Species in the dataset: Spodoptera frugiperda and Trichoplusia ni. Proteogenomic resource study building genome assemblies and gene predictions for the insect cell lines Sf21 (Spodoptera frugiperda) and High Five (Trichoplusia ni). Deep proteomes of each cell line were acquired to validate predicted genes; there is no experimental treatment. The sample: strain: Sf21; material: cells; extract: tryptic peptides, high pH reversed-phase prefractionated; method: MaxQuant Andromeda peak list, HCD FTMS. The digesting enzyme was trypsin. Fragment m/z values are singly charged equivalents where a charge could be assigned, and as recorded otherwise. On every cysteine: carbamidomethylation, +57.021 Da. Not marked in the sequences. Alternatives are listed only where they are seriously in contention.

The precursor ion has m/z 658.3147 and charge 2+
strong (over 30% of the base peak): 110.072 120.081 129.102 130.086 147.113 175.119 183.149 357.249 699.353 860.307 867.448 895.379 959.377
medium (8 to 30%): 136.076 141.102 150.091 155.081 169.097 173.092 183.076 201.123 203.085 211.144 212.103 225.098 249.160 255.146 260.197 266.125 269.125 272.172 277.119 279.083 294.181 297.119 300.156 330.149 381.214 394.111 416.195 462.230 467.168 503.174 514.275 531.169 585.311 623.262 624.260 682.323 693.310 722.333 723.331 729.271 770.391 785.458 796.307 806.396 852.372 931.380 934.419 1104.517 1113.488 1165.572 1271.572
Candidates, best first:
  M(+15.99)MDHPTMVPIK (weak)
  MM(+15.99)DHPTMVPIK (weak)
Neutral mass: 1314.615 Da
Annotated peaks under the best match:
imm(H) 110.072
y1-H2O 129.102
y1-NH3 130.086
y1 147.113
y2 260.197
b2 279.083
y5^2 294.181
int. PTM 330.149
y3 357.249
b3 394.111
b4-CH4SO 467.168
a4 503.174
b4 531.169
b6 729.271
y7 785.458
b7-CH4SO 796.307
b7 860.307
b8-CH4SO 895.379
a8 931.380
b8 959.377